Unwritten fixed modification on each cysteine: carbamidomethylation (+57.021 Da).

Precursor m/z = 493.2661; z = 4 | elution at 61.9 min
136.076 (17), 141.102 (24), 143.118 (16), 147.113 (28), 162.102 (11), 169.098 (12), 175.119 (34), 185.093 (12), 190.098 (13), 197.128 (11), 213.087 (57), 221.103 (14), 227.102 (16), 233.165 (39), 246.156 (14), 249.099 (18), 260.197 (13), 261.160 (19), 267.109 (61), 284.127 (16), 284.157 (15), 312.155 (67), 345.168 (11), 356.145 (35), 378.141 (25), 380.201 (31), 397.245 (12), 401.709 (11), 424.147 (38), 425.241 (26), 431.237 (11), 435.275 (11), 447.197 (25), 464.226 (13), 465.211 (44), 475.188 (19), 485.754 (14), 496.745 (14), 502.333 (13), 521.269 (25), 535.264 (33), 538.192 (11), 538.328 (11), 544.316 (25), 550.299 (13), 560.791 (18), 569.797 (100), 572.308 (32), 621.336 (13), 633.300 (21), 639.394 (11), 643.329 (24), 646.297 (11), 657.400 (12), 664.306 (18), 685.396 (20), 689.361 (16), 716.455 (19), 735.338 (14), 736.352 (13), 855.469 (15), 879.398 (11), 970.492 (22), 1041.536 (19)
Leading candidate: LFPDVLFPADSEHNKLK [very high, 99%]
Mods: none
Chemical formula: C92H140N22O26
Theoretical neutral mass: 1969.0309 Da
Explained intensity: 41%
Bonds covered: 11 of 16
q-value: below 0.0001
Measured neutral mass: 1969.035 Da
Order not fixed by the main ion series: L1-F2, P3-V5, S11-E12, N14-K15
Assignments: y1 at 147.113, y2 at 260.197, y4 at 502.333, y5 at 639.394, y7 at 855.469, y8 at 970.492, y8 2+ at 485.754, y9 at 1041.536, y9 2+ at 521.269, y10 2+ at 569.797, y10 3+ at 380.201, y11 2+ at 643.329, b2 at 261.160, b5 at 572.308, b6 at 685.396, y10-H2O 2+ at 560.791, a2 at 233.165, a5 at 544.316, a6 at 657.400, int. PDV at 312.155, int. PDVL at 425.241

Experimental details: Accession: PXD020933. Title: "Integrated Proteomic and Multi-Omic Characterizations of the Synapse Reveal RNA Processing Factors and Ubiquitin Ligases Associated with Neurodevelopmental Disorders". The study's record names Homo sapiens and Mus musculus. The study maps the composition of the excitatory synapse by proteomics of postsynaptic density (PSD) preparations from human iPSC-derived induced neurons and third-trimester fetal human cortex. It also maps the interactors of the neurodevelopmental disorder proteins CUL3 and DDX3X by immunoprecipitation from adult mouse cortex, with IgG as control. Sample details: strain: hiPSC-derived induced neurons; material: induced neurons; time: 3 weeks; extract: postsynaptic density fraction. Proteolytic enzyme: trypsin. Fragmentation: HCD; instrument: Q Exactive.